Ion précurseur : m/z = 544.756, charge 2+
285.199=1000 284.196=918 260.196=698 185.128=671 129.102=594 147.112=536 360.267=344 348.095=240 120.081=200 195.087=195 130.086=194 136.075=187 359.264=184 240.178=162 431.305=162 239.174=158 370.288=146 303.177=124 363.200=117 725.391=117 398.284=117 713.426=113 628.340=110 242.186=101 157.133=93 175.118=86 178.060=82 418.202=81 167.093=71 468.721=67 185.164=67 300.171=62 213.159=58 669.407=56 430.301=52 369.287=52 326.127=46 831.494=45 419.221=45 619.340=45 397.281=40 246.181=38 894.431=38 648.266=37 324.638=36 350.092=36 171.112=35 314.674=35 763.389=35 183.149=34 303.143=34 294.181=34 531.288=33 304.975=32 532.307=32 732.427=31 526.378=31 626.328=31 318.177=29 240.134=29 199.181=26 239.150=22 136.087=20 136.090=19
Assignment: GHMHANFFK
Reliability: confident, 99%
Competing matches: n/a
Modifications: none | Molecular formula: C50H69N15O11S | Share of listed intensity explained: 22% | Bonds covered: 6 of 8 | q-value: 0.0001 | Protein: Steroid 17-alpha-hydroxylase/17,20 lyase (Cyp17a1, P27786) | Protein positions: 47-55 | Order not shown by the fragments: G1-H2, A5-N6
Fragment annotation: 120.081 imm. F, 129.102 y1-H2O+, 130.086 y1-NH3+, 147.112 y1+, 167.093 a2+, 195.087 b2+, 294.181 y2+, 324.638 b6++, 326.127 b3+, 626.328 y5+, 648.266 b6+, 763.389 y6+, 894.431 y7+

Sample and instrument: Sample: Mus musculus. Recorded for this sample: material: male germ cells; fraction: fraction 5. Protein digestion was performed with trypsin. MS instrument: Q Exactive HF | fragmentation: HCD.